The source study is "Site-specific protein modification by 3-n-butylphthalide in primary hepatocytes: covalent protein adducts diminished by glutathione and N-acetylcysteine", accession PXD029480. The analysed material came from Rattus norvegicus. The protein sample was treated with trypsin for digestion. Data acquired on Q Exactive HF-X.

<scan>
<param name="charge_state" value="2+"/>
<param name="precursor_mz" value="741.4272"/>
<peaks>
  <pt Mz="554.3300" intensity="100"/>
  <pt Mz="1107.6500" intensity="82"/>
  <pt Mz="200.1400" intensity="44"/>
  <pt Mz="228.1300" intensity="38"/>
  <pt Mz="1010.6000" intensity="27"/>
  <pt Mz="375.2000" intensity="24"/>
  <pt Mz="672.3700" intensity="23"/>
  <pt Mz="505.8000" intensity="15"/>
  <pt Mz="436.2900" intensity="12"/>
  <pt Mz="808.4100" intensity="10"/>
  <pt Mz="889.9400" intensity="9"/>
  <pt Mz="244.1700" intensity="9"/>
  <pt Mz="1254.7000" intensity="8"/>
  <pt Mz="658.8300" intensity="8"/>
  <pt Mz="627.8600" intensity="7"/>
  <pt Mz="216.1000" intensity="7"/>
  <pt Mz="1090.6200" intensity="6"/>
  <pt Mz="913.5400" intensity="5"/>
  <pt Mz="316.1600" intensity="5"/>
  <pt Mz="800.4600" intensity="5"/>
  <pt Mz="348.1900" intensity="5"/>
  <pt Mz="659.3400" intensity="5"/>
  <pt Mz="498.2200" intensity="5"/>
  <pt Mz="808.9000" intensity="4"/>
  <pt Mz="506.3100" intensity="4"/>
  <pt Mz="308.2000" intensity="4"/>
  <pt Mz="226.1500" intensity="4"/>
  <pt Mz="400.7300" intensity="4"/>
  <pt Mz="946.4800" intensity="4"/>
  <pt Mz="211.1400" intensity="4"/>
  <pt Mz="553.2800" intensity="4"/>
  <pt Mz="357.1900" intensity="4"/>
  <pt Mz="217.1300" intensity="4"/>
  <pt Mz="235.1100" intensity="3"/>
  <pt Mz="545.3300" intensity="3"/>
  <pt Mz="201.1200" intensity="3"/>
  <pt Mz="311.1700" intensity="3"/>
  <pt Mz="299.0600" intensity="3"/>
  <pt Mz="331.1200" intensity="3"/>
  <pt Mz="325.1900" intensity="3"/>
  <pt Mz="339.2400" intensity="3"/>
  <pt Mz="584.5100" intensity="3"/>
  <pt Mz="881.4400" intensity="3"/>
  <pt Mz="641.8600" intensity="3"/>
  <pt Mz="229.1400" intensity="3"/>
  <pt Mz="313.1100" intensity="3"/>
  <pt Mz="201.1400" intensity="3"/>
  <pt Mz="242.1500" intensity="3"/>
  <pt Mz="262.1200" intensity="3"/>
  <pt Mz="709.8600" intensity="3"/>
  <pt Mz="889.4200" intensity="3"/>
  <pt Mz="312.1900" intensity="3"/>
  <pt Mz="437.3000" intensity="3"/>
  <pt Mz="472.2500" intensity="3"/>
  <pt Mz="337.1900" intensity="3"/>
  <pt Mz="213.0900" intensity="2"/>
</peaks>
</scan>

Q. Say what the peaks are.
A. 672.3700 [y6]; 800.4600 [y7 +K]; 400.7300 [y7++]; 913.5400 [y8 +L]; 1010.6000 [y9 +P]; 505.8000 [y9++]; 1107.6500 [y10 +P]; 554.3300 [y10++]; 1254.7000 [y11 +F]; 627.8600 [y11++]; 228.1300 [b2 +NL]; 375.2000 [b3 +F]; 472.2500 [b4 +P]; 1090.6200 [y10-NH3]; 545.3300 [y10-H2O++]; 357.1900 [b3-H2O]; 200.1400 [a2]; 201.1200 [internal-TV]; 436.2900 [internal-PPLK]

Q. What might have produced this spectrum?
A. NLFPPLKPETVAR
Assignment confidence: 99%

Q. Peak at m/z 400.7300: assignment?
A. The ion observed at m/z 400.7300 is y7++. It represents the last 7 residues (KPETVAR), charge 2+.

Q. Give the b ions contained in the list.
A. b2, b3 and b4.

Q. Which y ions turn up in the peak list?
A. y6, y7, y8, y9, y10 and y11.

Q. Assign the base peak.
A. The peak at m/z 554.3300 is y10++: the last 10 residues (PPLKPETVAR), charge 2+.